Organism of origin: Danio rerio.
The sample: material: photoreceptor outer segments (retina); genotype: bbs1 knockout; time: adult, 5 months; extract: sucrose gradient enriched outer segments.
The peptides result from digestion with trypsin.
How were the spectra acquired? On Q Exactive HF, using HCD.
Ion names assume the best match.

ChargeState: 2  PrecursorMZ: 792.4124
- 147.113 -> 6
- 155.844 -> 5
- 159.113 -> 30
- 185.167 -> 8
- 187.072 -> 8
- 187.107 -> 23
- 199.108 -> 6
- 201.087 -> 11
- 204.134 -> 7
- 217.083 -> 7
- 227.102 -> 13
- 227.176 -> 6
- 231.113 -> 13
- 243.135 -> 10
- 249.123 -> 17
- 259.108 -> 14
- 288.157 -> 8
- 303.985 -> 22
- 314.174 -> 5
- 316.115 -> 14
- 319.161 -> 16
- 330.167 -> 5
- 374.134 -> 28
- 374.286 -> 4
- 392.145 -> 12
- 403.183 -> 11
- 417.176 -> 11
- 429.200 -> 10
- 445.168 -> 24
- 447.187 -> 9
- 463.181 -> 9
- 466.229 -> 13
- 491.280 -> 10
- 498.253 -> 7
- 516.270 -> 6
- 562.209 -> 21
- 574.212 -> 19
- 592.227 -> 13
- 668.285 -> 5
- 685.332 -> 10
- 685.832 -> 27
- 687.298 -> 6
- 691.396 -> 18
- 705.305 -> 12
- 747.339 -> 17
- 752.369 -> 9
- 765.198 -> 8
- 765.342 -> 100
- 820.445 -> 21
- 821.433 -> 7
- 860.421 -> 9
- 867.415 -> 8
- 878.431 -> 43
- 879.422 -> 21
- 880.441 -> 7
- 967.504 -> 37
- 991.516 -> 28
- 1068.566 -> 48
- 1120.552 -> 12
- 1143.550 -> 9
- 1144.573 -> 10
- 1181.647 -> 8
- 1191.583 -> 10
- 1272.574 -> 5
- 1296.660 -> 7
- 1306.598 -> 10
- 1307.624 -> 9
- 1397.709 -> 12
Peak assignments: y1+ (147.113), y5+ (491.280), y7+ (691.396), y8+ (820.445), y9+ (967.504), y10+ (1068.566), y11+ (1181.647), y12+ (1296.660), y13+ (1397.709), b2+ (187.107), b3+ (288.157), b4+ (403.183), b5+ (516.270), b5-H2O+ (498.253), a2+ (159.113), int. TDL (330.167)
Suggested sequence: SVTDLTFESITTAAK 0.99
Mods: none; Elemental formula: C69H114N16O26; Theoretical neutral mass: 1582.8090 Da; Error: +0.8 ppm; Species: Danio rerio; Measured neutral mass: 1582.810 Da; Order not shown by the fragments: S1-V2, S9-I10, T11-A14